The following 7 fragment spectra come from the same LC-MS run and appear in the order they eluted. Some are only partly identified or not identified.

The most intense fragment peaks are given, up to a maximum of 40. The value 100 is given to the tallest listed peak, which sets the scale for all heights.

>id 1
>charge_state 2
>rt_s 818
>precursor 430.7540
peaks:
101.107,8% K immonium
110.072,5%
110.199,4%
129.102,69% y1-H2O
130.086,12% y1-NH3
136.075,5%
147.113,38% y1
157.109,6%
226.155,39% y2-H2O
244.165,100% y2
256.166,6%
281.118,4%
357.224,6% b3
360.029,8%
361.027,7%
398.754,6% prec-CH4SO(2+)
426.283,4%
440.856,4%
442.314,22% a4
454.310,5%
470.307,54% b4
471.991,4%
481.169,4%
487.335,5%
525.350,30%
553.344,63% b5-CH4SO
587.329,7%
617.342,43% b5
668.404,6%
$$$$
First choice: RVTIM[+15.9949]PK
Posterior probability: 80%
Other possibilities: other - 20%

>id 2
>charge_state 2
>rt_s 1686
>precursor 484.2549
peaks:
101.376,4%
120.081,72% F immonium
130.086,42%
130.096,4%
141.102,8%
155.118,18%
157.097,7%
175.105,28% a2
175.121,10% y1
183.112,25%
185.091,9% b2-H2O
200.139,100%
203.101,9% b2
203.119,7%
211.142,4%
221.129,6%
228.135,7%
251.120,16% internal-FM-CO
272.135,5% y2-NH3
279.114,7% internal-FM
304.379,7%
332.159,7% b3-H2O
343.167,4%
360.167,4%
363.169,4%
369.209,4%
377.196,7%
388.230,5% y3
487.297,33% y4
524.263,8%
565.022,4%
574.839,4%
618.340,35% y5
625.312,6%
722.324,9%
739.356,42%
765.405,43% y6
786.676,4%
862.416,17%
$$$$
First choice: TTFMVVNR
Posterior probability: 90%

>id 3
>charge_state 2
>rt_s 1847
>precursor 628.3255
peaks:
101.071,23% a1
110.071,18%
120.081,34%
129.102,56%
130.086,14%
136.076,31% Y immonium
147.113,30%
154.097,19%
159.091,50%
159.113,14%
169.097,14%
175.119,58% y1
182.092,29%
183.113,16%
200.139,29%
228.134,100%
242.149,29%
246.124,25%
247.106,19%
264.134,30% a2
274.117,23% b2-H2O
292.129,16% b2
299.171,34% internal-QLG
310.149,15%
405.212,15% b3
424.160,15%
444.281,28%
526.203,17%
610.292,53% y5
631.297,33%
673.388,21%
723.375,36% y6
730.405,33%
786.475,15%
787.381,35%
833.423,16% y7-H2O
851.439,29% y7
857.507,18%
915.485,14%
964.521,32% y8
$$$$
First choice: QYLQLGYSQR
Posterior probability: 95%

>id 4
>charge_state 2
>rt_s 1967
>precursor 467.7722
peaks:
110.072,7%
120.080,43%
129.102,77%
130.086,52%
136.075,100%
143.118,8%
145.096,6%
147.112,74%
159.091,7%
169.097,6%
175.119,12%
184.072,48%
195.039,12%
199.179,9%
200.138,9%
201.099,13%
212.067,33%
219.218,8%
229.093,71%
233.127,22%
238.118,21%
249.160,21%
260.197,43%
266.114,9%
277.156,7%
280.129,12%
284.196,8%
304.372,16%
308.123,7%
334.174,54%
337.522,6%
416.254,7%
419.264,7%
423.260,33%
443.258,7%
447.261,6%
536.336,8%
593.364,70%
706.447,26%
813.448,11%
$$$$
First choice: unassigned

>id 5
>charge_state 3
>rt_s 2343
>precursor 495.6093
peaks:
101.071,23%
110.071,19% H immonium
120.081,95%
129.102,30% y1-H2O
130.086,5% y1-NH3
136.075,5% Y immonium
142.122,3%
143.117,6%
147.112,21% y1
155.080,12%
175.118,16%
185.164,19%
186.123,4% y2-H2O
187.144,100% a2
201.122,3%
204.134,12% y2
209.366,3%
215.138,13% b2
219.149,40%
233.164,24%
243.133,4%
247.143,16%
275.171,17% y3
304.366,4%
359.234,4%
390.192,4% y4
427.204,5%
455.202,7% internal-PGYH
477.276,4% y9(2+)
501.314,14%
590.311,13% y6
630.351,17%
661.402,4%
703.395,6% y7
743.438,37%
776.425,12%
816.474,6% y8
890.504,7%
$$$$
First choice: TLPGYHLLSLDAGK
Posterior probability: 99%

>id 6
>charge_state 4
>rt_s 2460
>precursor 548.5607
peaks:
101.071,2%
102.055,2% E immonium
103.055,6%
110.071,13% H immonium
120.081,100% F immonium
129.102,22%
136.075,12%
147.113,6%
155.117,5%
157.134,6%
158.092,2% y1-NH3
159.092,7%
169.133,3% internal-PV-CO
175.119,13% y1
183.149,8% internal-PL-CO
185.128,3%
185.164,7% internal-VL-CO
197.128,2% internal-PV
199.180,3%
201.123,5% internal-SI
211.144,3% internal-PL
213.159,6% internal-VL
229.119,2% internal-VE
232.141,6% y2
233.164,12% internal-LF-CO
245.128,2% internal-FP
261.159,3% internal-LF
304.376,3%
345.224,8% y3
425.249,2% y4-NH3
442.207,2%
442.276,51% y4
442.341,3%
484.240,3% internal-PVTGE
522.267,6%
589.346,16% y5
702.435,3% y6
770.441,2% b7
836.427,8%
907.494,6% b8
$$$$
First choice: KNVEVSIHPVTGEVLFPLGR
Posterior probability: 90%

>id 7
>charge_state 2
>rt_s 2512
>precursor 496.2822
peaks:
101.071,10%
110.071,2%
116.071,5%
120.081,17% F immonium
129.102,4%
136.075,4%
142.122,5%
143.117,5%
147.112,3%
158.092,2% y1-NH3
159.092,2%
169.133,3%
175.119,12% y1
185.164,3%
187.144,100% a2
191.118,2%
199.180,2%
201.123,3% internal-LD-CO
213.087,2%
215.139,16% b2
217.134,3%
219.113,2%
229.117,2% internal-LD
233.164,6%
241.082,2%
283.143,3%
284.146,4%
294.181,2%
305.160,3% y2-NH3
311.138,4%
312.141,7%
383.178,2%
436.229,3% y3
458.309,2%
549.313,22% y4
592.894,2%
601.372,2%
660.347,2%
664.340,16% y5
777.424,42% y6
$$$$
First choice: TILDLNFR
Posterior probability: 85%
Other possibilities: other - 15%

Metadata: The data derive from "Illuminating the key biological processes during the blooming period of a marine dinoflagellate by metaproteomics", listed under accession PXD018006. Species of origin: Prorocentrum donghaiense. Metaproteomic comparison of field-collected cells of the bloom-forming marine dinoflagellate Prorocentrum donghaiense at non-bloom, mid-bloom and late-bloom stages, asking how high biomass growth is sustained under low CO2 and inorganic nutrients. The deposited runs appear to be high-pH fractions of peptide samples. Recorded for this sample: material: cells (field phytoplankton); setting: coastal sea, dinoflagellate bloom area; extract: tryptic peptides, high-pH reversed-phase fraction. Cleavage enzyme: trypsin. MS/MS on Q Exactive HF, fragmentation by HCD.